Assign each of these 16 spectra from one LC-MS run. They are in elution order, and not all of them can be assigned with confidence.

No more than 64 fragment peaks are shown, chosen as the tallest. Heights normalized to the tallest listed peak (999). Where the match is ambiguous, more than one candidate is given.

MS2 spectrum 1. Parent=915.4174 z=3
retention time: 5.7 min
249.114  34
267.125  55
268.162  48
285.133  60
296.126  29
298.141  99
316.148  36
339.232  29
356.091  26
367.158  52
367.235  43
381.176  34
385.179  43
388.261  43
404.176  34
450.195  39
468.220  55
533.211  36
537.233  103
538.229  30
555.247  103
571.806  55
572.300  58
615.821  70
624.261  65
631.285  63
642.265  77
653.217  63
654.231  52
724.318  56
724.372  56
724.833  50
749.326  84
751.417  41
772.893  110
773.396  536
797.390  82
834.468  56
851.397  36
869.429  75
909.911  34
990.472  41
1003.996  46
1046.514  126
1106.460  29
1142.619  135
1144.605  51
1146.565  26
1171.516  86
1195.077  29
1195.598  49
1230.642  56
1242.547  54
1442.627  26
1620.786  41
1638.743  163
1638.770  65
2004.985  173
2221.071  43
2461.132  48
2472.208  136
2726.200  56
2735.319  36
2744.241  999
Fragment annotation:
- y7, 749.326
- y11, 1171.516
- y12, 1242.547
- y14, 1442.627
- y16, 1638.770
- y17^2+, 869.429
- y20, 2004.985
- y21^2+, 1046.514
- y22, 2221.071
- y23^2+, 1146.565
- y24^2+, 1195.077
- b3, 356.091
- b6, 653.217
- b11, 1106.460
- y5-H2O, 533.211
- y25-H2O, 2472.208
- b6-H3PO4, 555.247
- b7-H3PO4, 642.265
- parent, 2744.241
- int(PAE), 298.141
- int(PAVV), 367.235
Rank 1: S[Phospho]STPAESPAVVPVAEAPSHTPTSDSDK
How sure: low
Other possibilities: SST[Phospho]PAESPAVVPVAEAPSHTPTSDSDK (very low); SS[Phospho]TPAESPAVVPVAEAPSHTPTSDSDK (very low)

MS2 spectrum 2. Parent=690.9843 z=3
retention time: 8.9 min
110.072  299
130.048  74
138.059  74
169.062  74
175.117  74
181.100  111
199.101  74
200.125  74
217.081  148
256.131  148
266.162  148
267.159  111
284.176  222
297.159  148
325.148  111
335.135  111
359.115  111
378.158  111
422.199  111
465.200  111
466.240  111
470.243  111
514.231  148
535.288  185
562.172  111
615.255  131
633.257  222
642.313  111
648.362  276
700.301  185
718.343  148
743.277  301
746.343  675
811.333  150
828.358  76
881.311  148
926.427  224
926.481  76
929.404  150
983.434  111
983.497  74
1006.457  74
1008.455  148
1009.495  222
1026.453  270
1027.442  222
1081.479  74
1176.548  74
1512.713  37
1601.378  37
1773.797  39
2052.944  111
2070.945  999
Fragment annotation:
- y2, 284.176
- y4, 470.243
- y6, 700.301
- y7, 828.358
- y8, 929.404
- y8^2+, 465.200
- y9, 1026.453
- b6, 633.257
- b7, 746.343
- y2-H2O, 266.162
- y7-NH3, 811.333
- y9-H2O, 1008.455
- b6-H3PO4, 535.288
- b6-H2O, 615.255
- b7-H3PO4, 648.362
- b9-H2O, 926.427
- parent, 2070.945
- int(PSA), 256.131
- immonium H, 110.072
Rank 1: IPS[Phospho]PSALPTTPTQDDADHK
How sure: moderate
Other possibilities: IPSPSALPTT[Phospho]PTQDDADHK (very low); IPSPS[Phospho]ALPTTPTQDDADHK (very low)

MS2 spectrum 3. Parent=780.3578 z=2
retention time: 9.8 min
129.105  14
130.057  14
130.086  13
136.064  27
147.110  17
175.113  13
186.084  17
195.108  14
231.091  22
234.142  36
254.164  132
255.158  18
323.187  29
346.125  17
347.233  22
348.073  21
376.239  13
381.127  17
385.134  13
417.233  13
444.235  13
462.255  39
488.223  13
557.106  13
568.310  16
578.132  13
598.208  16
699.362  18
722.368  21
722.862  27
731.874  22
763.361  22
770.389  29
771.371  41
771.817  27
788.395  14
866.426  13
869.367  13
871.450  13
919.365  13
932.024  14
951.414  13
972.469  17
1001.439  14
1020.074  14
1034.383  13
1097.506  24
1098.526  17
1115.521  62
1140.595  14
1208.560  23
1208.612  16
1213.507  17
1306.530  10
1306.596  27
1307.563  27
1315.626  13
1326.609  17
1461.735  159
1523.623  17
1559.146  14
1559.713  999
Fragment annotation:
- y1, 147.110
- y2, 234.142
- y3, 347.233
- y4, 462.255
- b2, 254.164
- b11, 1213.507
- y1-H2O, 129.105
- y1-NH3, 130.086
- y9-H2O^2+, 444.235
- y12-H3PO4, 1208.560
- b3-H3PO4, 323.187
- b7-H3PO4, 699.362
- b8-H3PO4, 770.389
- b9-H3PO4, 871.450
- b9-H2O, 951.414
- b11-H3PO4, 1115.521
- b13-H3PO4, 1315.626
- parent, 1559.713
- int(TED), 346.125
Rank 1: RPS[Phospho]FSAAATEDLSK
How sure: low
Other possibilities: RPSFS[Phospho]AAATEDLSK (very low); RPSFSAAAT[Phospho]EDLSK (very low)

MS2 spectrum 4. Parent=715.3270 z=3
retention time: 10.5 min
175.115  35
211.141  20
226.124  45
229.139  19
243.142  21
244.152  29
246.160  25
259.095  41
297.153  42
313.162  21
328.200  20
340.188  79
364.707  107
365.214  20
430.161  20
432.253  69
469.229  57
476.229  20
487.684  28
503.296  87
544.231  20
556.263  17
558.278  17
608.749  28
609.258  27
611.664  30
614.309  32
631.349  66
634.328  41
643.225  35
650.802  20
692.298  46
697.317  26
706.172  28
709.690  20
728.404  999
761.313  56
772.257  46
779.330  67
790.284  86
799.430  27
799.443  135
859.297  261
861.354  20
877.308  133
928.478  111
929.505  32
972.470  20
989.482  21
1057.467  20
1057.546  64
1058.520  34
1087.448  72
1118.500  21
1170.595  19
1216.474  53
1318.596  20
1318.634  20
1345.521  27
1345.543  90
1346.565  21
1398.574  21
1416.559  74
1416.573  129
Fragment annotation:
- y2, 246.160
- y4, 432.253
- y5, 503.296
- y6, 631.349
- y7, 728.404
- y7^2+, 364.707
- y8, 799.443
- y9, 928.478
- y10, 1057.546
- y11, 1170.595
- y12^2+, 634.328
- b6, 790.284
- b7, 877.308
- b8^2+, 487.684
- b9, 1087.448
- b9^2+, 544.231
- b10, 1216.474
- b10^2+, 608.749
- b11, 1345.521
- b12, 1416.573
- y3-NH3, 328.200
- y5-H2O^2+, 243.142
- b3-H3PO4, 313.162
- b4-H3PO4, 476.229
- b5-H2O, 643.225
- b6-H3PO4, 692.298
- b6-H2O, 772.257
- b7-H3PO4, 779.330
- b7-H2O, 859.297
- b7-H2O^2+, 430.161
- b9-H3PO4, 989.482
- b10-H3PO4, 1118.500
- b12-H3PO4, 1318.596
- b12-H2O, 1398.574
- int(EE), 259.095
- int(APQ), 297.153
- int(PLE), 340.188
- int(PLEE), 469.229
Rank 1: RS[Phospho]SYSESPLEEAPQASVAR
How sure: low
Other possibilities: RSS[Phospho]YSESPLEEAPQASVAR (low)

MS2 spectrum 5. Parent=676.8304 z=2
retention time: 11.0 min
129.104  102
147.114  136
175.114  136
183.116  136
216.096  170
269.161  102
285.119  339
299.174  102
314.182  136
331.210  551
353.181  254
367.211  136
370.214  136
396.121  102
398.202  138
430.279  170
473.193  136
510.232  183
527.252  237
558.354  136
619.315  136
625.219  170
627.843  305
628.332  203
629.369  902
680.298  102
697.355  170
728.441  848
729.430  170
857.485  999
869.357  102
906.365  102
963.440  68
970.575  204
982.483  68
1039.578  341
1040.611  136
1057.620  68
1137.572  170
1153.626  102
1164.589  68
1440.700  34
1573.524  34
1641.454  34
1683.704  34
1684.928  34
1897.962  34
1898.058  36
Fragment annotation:
- y3, 331.210
- y4, 430.279
- y6, 629.369
- y7, 728.441
- y8, 857.485
- y9, 970.575
- y10, 1137.572
- b2, 216.096
- b5, 625.219
- y3-NH3, 314.182
- y10-H3PO4, 1039.578
- y11-H3PO4, 1153.626
- b3-H3PO4, 285.119
- b4-H3PO4, 398.202
- b5-H3PO4, 527.252
- b7-H3PO4, 697.355
- b8-NH3, 906.365
- parent-H3PO4^2+, 627.843
- int(VAQ), 299.174
Rank 1: TNS[Phospho]LEVAQVGVR
How sure: very high
Other possibilities: n/a
Error: -2.5 ppm
Bond coverage: 7 of 11
Order taken from the database: T1-N2, A7-Q8, G10-R12

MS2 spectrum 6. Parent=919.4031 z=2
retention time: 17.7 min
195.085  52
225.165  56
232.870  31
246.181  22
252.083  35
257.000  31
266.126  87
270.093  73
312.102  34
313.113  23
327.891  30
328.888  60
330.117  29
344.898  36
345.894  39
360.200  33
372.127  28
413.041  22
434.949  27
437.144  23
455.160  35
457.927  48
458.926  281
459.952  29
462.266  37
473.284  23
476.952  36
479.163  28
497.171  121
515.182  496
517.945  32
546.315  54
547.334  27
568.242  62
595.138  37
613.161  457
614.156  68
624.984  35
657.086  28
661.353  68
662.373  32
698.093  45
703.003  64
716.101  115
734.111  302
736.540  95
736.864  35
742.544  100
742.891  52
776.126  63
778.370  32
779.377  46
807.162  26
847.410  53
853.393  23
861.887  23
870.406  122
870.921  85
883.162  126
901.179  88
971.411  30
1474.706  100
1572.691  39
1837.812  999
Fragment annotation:
- y2, 246.181
- y9, 971.411
- y14, 1572.691
- b2, 195.085
- b3, 266.126
- y14-H3PO4, 1474.706
- parent-H3PO4^2+, 870.406
- parent, 1837.812
Rank 1: GHAPLFEDGTVGS[Phospho]EDVK
How sure: low
Other possibilities: GHAPLFEDGT[Phospho]VGSEDVK (very low)

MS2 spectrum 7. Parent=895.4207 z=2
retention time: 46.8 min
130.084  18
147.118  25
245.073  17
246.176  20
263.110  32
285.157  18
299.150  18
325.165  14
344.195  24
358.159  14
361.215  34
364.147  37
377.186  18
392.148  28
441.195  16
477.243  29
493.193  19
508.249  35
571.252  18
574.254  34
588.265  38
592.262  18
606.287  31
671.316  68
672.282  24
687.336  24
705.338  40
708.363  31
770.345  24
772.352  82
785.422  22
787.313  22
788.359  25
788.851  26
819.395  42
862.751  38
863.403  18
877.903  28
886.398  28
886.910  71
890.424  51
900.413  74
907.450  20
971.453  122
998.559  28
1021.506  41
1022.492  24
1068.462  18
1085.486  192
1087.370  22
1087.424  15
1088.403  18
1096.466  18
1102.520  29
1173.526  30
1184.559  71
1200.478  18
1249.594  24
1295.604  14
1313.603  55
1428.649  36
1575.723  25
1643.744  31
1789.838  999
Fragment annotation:
- y3, 361.215
- y4, 508.249
- y5, 671.316
- y6, 772.352
- y7, 900.413
- y8, 971.453
- y9, 1085.486
- y10, 1184.559
- y11, 1313.603
- y12, 1428.649
- y13, 1575.723
- y13^2+, 788.359
- b4, 477.243
- b5, 606.287
- b6, 705.338
- b7, 819.395
- b8, 890.424
- b14, 1643.744
- y6-CH4SO, 708.363
- y9-CH4SO, 1021.506
- y9-NH3, 1068.462
- y11-H2O, 1295.604
- b3-H2O, 344.195
- b5-H2O, 588.265
- b6-H2O, 687.336
- b10-NH3, 1102.520
- parent-H2O^2+, 886.398
- parent-NH3^2+, 886.910
- parent, 1789.838
- int(VNA), 285.157
- int(FDE), 392.148
- int(TFDE), 493.193
Rank 1: LTFDEVNAQTYM[Oxidation]DVK
How sure: very high
Other possibilities: n/a
Error: +1.6 ppm
Bond coverage: 12 of 14
Order taken from the database: L1-T2, D13-V14

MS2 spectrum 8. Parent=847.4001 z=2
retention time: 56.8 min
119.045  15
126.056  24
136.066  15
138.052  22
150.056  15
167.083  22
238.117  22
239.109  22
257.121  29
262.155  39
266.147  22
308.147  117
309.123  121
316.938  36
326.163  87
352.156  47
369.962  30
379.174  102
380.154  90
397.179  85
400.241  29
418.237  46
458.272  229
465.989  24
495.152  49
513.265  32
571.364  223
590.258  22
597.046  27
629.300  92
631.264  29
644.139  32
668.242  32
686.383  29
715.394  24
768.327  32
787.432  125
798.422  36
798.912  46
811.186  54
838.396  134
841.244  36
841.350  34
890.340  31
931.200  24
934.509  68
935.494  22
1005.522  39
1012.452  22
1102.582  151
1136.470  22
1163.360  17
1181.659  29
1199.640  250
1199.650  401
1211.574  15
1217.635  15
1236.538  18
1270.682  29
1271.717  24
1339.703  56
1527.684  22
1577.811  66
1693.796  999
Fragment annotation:
- y2, 262.155
- y4, 458.272
- y5, 571.364
- y6, 686.383
- y7, 787.432
- y8, 934.509
- y9, 1005.522
- y10, 1102.582
- y11, 1199.640
- y12, 1270.682
- b2, 257.121
- b4, 495.152
- b11, 1236.538
- y13-H3PO4, 1339.703
- b2-H2O, 239.109
- b4-H3PO4, 397.179
- b8-NH3, 890.340
- parent-H3PO4^2+, 798.422
- parent-H2O^2+, 838.396
- parent, 1693.796
- int(APP), 266.147
Rank 1: QQS[Phospho]APPAFTDLPVSR
How sure: very high
Other possibilities: n/a
Error: -0.9 ppm
Bond coverage: 11 of 14
Order taken from the database: P12-V13, S14-R15

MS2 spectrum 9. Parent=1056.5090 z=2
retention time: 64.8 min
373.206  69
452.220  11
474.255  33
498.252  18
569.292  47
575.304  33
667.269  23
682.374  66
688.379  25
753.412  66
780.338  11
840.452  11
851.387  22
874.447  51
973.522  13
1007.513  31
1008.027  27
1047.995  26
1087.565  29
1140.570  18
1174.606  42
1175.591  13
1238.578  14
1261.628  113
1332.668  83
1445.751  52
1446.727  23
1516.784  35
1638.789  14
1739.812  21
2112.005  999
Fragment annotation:
- y3, 373.206
- y4, 474.255
- y5, 575.304
- y6, 688.379
- y8, 874.447
- y9, 973.522
- y10, 1087.565
- y11, 1174.606
- y12, 1261.628
- y13, 1332.668
- y14, 1445.751
- y15, 1516.784
- b6, 667.269
- b8, 851.387
- b12, 1238.578
- b17, 1739.812
- b5-H3PO4, 498.252
- b6-H3PO4, 569.292
- b7-H3PO4, 682.374
- b8-H3PO4, 753.412
- b9-H3PO4, 840.452
- parent-H3PO4^2+, 1007.513
- parent-NH3^2+, 1047.995
- parent, 2112.005
Rank 1: VES[Phospho]SLALASSNVGEITTPEK
How sure: low
Other possibilities: VESS[Phospho]LALASSNVGEITTPEK (low)

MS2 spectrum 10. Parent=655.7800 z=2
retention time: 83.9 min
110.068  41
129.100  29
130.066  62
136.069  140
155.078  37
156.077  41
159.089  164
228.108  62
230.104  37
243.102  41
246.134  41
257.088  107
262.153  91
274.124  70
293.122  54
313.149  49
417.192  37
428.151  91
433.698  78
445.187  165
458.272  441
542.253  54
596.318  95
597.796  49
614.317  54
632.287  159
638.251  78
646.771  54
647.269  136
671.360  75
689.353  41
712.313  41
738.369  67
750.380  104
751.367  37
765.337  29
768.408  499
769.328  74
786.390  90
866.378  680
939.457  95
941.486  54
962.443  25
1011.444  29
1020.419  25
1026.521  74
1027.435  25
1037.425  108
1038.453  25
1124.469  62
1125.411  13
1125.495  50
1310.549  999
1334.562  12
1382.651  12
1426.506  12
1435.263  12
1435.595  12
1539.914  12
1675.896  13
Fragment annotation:
- y2, 262.153
- y4, 458.272
- y6, 712.313
- y7, 769.328
- y8, 866.378
- y8^2+, 433.698
- y10, 1037.425
- y11, 1124.469
- b2, 274.124
- b4, 445.187
- y6-H3PO4, 614.317
- y7-H3PO4, 671.360
- y8-H3PO4, 768.408
- y10-H3PO4, 939.457
- y10-NH3, 1020.419
- y11-H3PO4, 1026.521
- b4-NH3, 428.151
- b11-H3PO4, 1038.453
- a4, 417.192
- parent-H2O^2+, 646.771
- parent-NH3^2+, 647.269
- immonium W, 159.089
Rank 1: WSGNPGSS[Phospho]PVSR
How sure: moderate
Other possibilities: WSGNPGS[Phospho]SPVSR (very low)

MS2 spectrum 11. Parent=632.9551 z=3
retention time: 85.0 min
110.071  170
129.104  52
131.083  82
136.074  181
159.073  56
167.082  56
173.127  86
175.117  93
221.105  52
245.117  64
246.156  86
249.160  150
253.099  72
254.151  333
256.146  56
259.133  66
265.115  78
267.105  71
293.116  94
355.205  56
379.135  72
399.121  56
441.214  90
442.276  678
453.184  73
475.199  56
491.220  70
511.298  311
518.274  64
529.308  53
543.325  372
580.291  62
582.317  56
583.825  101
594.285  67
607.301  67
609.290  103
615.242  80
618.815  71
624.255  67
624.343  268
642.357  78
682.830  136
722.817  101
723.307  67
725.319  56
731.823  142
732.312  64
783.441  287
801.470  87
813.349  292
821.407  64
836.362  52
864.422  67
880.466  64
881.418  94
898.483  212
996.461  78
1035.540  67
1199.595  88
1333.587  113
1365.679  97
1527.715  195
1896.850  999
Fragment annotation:
- y1, 175.117
- y2, 246.156
- y4, 442.276
- y8, 881.418
- y8^2+, 441.214
- y12, 1333.587
- y13^2+, 731.823
- y14^2+, 813.349
- y5-H3PO4, 511.298
- y8-H3PO4, 783.441
- y10-H3PO4, 1035.540
- y10-H3PO4^2+, 518.274
- y13-H3PO4^2+, 682.830
- y13-H2O^2+, 722.817
- y13-NH3^2+, 723.307
- y14-H3PO4, 1527.715
- y16-H3PO4^2+, 864.422
- b3-H2O, 254.151
- a2, 131.083
- parent, 1896.850
- immonium H, 110.071
- immonium Y, 136.074
Rank 1: ASLYEAEHDGSKS[Phospho]PVAR
How sure: low
Other possibilities: ASLYEAEHDGS[Phospho]KSPVAR (low)

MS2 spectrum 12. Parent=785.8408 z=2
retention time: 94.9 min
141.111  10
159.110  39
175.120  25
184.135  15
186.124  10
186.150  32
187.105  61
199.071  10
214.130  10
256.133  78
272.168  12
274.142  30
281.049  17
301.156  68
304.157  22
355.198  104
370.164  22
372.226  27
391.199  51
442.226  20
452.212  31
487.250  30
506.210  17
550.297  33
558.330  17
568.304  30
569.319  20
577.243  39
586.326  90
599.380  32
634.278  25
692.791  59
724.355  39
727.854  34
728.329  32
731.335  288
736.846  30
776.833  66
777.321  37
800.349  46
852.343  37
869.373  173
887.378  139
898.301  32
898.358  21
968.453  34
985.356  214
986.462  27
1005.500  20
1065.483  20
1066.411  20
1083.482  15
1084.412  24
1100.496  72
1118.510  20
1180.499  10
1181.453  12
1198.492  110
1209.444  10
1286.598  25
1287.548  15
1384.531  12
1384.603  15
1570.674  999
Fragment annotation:
- y1, 175.120
- y2, 304.157
- y3, 391.199
- y6, 634.278
- y7, 731.335
- y9, 985.356
- y10, 1084.412
- y11, 1198.492
- y13^2+, 692.791
- b2, 187.105
- b3, 274.142
- b5, 487.250
- b6, 586.326
- b12, 1180.499
- y8-H3PO4, 800.349
- y9-H3PO4, 887.378
- y10-H3PO4, 986.462
- y10-H2O, 1066.411
- y11-H3PO4, 1100.496
- y11-NH3, 1181.453
- y13-H3PO4, 1286.598
- b3-H2O, 256.133
- b4-H2O, 355.198
- b6-H2O, 568.304
- a2, 159.110
- a6, 558.330
- parent-H3PO4^2+, 736.846
- parent-H2O^2+, 776.833
- parent-NH3^2+, 777.321
- parent, 1570.674
Rank 1: SVSVNVSS[Phospho]PGADSER
How sure: high
Other possibilities: n/a
Error: -0.1 ppm
Bond coverage: 10 of 14
Order taken from the database: S1-V2, S7-S8, G10-D12

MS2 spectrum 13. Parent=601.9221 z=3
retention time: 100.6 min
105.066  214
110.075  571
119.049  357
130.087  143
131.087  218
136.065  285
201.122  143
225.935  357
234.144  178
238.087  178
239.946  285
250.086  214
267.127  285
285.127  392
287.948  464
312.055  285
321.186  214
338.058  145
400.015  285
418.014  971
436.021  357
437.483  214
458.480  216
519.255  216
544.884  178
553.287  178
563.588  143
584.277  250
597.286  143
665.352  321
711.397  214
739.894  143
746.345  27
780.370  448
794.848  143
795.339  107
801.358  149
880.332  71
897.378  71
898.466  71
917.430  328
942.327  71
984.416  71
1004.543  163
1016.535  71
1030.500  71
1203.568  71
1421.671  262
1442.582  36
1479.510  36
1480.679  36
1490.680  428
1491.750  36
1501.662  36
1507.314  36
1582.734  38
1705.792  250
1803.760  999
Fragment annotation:
- y2, 234.144
- y7, 665.352
- y8, 780.370
- y9, 917.430
- y10, 1030.500
- y11^2+, 597.286
- y13, 1421.671
- y14^2+, 794.848
- y1-NH3, 130.087
- y14-H3PO4, 1490.680
- parent, 1803.760
Rank 1: SQS[Phospho]NNYLHDASVSSSK
How sure: moderate
Other possibilities: S[Phospho]QSNNYLHDASVSSSK (very low)

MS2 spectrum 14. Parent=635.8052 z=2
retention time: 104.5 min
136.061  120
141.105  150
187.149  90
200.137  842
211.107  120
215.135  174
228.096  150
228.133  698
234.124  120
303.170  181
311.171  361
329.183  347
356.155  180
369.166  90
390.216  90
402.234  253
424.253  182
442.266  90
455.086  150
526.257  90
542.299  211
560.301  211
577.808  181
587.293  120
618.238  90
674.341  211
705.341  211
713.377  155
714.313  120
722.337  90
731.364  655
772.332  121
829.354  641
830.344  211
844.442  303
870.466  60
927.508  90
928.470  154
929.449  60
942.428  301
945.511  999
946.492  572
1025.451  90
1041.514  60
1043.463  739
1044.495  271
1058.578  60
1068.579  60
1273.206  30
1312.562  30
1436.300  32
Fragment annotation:
- y7, 772.332
- y8, 829.354
- y9, 942.428
- y10, 1043.463
- b2, 228.133
- b3, 329.183
- b4, 442.266
- b9, 870.466
- y3-H3PO4, 303.170
- y4-H3PO4, 402.234
- y6-H3PO4, 560.301
- y7-H3PO4, 674.341
- y8-H3PO4, 731.364
- y9-H3PO4, 844.442
- y10-H3PO4, 945.511
- y10-H2O, 1025.451
- y11-H3PO4, 1058.578
- b2-NH3, 211.107
- b3-H2O, 311.171
- b4-H2O, 424.253
- a2, 200.137
Rank 1: NITLGNGTVSS[Phospho]K
How sure: high
Other possibilities: NITLGNGTVS[Phospho]SK (very low)
Error: -0.6 ppm
Bond coverage: 5 of 11
Order taken from the database: N1-I2, N6-V9, S10-K12

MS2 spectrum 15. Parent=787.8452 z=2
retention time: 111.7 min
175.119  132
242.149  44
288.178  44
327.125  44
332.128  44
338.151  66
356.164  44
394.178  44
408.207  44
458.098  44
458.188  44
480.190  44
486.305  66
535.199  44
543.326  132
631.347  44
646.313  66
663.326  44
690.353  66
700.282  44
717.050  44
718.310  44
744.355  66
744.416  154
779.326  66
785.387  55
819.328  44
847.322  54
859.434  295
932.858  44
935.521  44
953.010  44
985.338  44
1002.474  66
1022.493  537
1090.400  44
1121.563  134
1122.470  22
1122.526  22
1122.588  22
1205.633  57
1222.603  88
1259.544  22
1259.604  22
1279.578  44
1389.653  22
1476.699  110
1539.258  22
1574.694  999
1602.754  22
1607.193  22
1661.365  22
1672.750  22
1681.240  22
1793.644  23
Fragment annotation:
- y1, 175.119
- y4, 486.305
- y5, 543.326
- y8, 859.434
- y9, 1022.493
- y10, 1121.563
- y11, 1222.603
- y12-H3PO4^2+, 646.313
- parent, 1574.694
Rank 1: GQS[Phospho]TVYDNSGPTIR
How sure: high
Other possibilities: n/a
Error: -1.0 ppm
Bond coverage: 7 of 13
Order taken from the database: G1-S3, D7-S9, P11-I13

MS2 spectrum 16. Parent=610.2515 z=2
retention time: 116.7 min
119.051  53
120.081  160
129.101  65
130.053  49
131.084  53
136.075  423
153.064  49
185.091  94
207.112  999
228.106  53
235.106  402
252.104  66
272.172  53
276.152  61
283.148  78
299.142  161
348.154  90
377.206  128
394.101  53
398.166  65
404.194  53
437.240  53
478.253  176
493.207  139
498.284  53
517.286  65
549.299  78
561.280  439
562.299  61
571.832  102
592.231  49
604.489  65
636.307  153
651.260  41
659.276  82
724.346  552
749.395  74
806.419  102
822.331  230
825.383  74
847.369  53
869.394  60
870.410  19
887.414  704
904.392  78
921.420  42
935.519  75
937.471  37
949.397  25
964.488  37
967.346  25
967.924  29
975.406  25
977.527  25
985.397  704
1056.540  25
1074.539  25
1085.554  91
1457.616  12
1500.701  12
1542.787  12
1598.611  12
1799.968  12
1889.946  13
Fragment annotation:
- y2, 276.152
- y3, 377.206
- y4, 478.253
- y5, 659.276
- y6, 822.331
- y7, 985.397
- y7^2+, 493.207
- b2, 235.106
- b3, 398.166
- y1-H2O, 129.101
- y5-H3PO4, 561.280
- y6-H3PO4, 724.346
- y7-H3PO4, 887.414
- b8-H3PO4, 975.406
- a2, 207.112
- immonium F, 120.081
- immonium Y, 136.075
Rank 1: SFYYT[Phospho]TTEK
How sure: very high
Other possibilities: n/a
Error: +3.2 ppm
Bond coverage: 6 of 8
Order taken from the database: S1-F2, E8-K9

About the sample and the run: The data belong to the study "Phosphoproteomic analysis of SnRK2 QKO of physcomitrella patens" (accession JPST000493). Sample conditions: organism: Physcomitrella patens. Proteins were proteolysed with trypsin. Source instrument: TripleTOF 5600.